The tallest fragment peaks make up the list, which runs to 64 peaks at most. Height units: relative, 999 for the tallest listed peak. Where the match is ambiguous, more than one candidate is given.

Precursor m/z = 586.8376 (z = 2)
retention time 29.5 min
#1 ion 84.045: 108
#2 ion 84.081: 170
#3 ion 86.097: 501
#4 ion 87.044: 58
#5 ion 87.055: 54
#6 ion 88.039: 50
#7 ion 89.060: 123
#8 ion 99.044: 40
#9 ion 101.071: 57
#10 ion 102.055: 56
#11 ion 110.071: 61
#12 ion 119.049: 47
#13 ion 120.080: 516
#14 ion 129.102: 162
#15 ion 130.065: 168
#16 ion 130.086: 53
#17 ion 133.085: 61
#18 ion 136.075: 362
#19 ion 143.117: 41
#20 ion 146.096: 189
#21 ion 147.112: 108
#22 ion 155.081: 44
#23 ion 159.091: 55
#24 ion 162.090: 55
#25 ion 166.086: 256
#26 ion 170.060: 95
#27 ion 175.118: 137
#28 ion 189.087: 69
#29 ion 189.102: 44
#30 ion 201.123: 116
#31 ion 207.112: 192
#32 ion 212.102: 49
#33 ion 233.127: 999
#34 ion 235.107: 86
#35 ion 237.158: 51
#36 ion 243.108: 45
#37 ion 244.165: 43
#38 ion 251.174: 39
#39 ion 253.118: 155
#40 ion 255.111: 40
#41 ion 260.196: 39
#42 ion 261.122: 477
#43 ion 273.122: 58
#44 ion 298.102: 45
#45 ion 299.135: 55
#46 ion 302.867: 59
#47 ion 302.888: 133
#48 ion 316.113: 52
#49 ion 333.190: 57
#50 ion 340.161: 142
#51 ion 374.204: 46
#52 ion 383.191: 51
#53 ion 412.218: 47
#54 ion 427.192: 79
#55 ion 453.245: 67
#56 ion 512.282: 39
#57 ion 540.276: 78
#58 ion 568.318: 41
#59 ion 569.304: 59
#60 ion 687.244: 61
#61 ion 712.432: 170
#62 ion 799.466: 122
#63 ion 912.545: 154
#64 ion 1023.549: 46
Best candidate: (+26)-SFLSPNQILK [75%]
Measured neutral mass: 1171.661 Da
Marked peaks:
#1 ion 84.045: 108 imm(Q-NH3)
#2 ion 84.081: 170 imm(K-NH3)
#3 ion 86.097: 501 imm(L/I)
#4 ion 87.044: 58 ?
#5 ion 87.055: 54 imm(N)
#6 ion 88.039: 50 ?
#7 ion 89.060: 123 ?
#8 ion 99.044: 40 ?
#9 ion 101.071: 57 imm(Q)
#10 ion 102.055: 56 ?
#11 ion 110.071: 61 ?
#12 ion 119.049: 47 ?
#13 ion 120.080: 516 imm(F)
#14 ion 129.102: 162 y1-H2O
#15 ion 130.065: 168 ?
#16 ion 130.086: 53 y1-NH3
#17 ion 133.085: 61 ?
#18 ion 136.075: 362 ?
#19 ion 143.117: 41 ?
#20 ion 146.096: 189 ?
#21 ion 147.112: 108 y1
#22 ion 155.081: 44 ?
#23 ion 159.091: 55 ?
#24 ion 162.090: 55 ?
#25 ion 166.086: 256 ?
#26 ion 170.060: 95 ?
#27 ion 175.118: 137 ?
#28 ion 189.087: 69 ?
#29 ion 189.102: 44 ?
#30 ion 201.123: 116 int. LS
#31 ion 207.112: 192 ?
#32 ion 212.102: 49 int. PN
#33 ion 233.127: 999 a2
#34 ion 235.107: 86 ?
#35 ion 237.158: 51 ?
#36 ion 243.108: 45 int. NQ
#37 ion 244.165: 43 ?
#38 ion 251.174: 39 ?
#39 ion 253.118: 155 ?
#40 ion 255.111: 40 ?
#41 ion 260.196: 39 y2
#42 ion 261.122: 477 b2
#43 ion 273.122: 58 ?
#44 ion 298.102: 45 ?
#45 ion 299.135: 55 int. SPN
#46 ion 302.867: 59 ?
#47 ion 302.888: 133 ?
#48 ion 316.113: 52 ?
#49 ion 333.190: 57 ?
#50 ion 340.161: 142 int. PNQ
#51 ion 374.204: 46 b3
#52 ion 383.191: 51 ?
#53 ion 412.218: 47 int. LSPN
#54 ion 427.192: 79 int. SPNQ
#55 ion 453.245: 67 int. PNQI
#56 ion 512.282: 39 ?
#57 ion 540.276: 78 b5-H2O
#58 ion 568.318: 41 ?
#59 ion 569.304: 59 ?
#60 ion 687.244: 61 ?
#61 ion 712.432: 170 y6
#62 ion 799.466: 122 y7
#63 ion 912.545: 154 y8
#64 ion 1023.549: 46 ?

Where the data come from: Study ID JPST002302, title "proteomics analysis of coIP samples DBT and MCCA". Sample species: Mus musculus. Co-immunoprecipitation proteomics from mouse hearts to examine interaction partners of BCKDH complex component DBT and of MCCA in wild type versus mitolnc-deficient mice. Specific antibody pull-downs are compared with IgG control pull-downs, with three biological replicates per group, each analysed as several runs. Sample details: genotype: wild type; treatment: anti-MCCA antibody pull-down. Digestion of the proteins employed trypsin. The measurements used Q Exactive as the mass spectrometer and HCD for fragmentation.